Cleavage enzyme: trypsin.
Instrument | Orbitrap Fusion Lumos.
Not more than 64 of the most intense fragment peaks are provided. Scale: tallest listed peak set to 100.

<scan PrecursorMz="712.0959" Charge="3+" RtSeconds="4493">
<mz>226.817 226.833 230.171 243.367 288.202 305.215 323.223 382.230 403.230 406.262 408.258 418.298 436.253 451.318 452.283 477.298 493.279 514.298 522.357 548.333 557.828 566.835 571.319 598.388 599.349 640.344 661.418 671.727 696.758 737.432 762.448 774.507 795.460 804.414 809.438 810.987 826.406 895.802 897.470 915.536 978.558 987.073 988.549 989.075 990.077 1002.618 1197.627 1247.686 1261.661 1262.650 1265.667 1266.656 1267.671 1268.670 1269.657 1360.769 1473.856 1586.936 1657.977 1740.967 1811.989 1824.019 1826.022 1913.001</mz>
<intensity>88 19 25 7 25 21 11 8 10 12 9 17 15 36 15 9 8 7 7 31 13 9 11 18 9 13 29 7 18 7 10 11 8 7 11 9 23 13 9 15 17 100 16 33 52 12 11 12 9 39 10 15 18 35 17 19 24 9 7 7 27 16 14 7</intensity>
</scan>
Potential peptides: {"(tmtpro)-TAAILLDT(fo)K(tmtpro)GPEIR": 0.90}
PTMs: a TMTpro tag on the N-terminus, formylation on T8 and a TMTpro tag on K9
Theoretical neutral mass: 2133.2654 Da
Share of listed intensity explained: 25%
Bonds covered: 10 of 13
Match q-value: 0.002
Residues whose order the peaks leave open: T8-K9, P11-E12, I13-R14
Peak assignments: [(288.202, "y2"), (305.215, "cleaved tag"), (406.262, "b1"), (477.298, "b2"), (514.298, "y4"), (548.333, "b3"), (557.828, "y7-H2O^2+"), (566.835, "y7^2+"), (571.319, "y5"), (661.418, "b4"), (737.432, "y10^2+"), (774.507, "b5"), (810.987, "b10^2+"), (915.536, "b12-NH3^2+"), (1002.618, "b7"), (1247.686, "y8"), (1360.769, "y9"), (1473.856, "y10"), (1586.936, "y11"), (1657.977, "y12")]